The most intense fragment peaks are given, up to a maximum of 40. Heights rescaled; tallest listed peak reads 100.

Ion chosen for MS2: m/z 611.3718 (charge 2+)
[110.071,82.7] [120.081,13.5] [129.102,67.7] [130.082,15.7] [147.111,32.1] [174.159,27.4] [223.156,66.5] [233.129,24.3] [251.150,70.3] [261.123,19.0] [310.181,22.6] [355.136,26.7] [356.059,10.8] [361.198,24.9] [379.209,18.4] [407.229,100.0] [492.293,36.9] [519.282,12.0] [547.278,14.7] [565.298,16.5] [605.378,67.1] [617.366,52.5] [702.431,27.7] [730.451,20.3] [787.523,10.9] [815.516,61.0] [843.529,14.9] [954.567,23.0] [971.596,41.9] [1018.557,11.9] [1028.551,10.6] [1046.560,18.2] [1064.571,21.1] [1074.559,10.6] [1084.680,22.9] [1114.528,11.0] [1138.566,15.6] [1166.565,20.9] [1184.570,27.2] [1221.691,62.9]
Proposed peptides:
  HLQILPLPYK | almost certain, 99%
Mass error: +0.8 ppm | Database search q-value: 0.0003 | Observed mass: 1220.729 Da
Peak identities: 147.111 [y1], 407.229 [y3], 617.366 [y5], 730.451 [y6], 843.529 [y7], 971.596 [y8], 1084.680 [y9], 251.150 [b2], 379.209 [b3], 492.293 [b4], 605.378 [b5], 702.431 [b6], 815.516 [b7], 129.102 [y1-H2O], 954.567 [y8-NH3], 361.198 [b3-H2O], 223.156 [a2], 787.523 [a7], 233.129 [internal PY-CO], 261.123 [internal PY], 110.071 [imm(H)]

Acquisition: Enzyme used for proteolysis: trypsin.